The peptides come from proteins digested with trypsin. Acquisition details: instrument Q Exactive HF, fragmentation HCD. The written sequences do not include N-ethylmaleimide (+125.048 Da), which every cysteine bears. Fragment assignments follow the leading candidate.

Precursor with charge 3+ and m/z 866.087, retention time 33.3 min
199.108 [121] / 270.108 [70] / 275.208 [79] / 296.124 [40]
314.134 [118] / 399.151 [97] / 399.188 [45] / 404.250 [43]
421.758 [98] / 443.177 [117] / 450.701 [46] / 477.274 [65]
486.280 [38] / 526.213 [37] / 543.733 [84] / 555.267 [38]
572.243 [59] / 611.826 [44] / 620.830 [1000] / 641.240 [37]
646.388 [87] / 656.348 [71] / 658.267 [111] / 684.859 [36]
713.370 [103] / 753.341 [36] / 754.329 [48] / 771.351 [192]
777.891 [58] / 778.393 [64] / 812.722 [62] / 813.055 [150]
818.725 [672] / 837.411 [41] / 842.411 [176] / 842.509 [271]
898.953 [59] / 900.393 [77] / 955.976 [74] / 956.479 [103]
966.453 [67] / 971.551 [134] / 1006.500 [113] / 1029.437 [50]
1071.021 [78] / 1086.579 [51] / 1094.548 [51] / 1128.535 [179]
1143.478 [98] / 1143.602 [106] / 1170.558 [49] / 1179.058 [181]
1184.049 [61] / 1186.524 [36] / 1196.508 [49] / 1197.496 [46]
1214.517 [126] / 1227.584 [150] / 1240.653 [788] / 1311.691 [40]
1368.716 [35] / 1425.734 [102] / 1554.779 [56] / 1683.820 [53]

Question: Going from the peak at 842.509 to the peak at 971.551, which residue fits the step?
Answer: A gap of 129.042 fits glutamate (E), residue mass 129.043.

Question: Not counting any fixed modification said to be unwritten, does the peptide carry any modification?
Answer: Yes, this peptide carries a diglycine remnant of ubiquitin on K21.

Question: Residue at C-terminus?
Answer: K (lysine).

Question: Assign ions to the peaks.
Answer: 199.108 internal PT, 270.108 internal PGD, 275.208 y2, 296.124 internal PTD-H2O, 314.134 internal PTD, 399.151 internal PGDE, 404.250 y3, 421.758 y6(2+), 443.177 internal PTDE, 477.274 y7-H2O(2+), 486.280 y7(2+), 611.826 y10-H2O(2+), 620.830 y10(2+), 646.388 y4, 656.348 y11(2+), 658.267 internal PTDETN, 684.859 y12(2+), 713.370 y13(2+), 777.891 y14(2+), 778.393 y14(2+) M+1, 818.725 y22(3+), 842.411 y15(2+), 842.509 y6, 898.953 y16(2+), 955.976 y17(2+), 956.479 y17(2+) M+1, 971.551 y7, 1006.500 y18(2+), 1071.021 y19(2+), 1086.579 y8, 1128.535 y20(2+), 1143.602 y9, 1179.058 y21(2+), 1227.584 y22(2+), 1240.653 y10, 1311.691 y11, 1368.716 y12, 1425.734 y13, 1554.779 y14, 1683.820 y15

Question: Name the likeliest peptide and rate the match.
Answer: AAPTDETNIEEGGAPGDEPVK(gg)EKK 0.98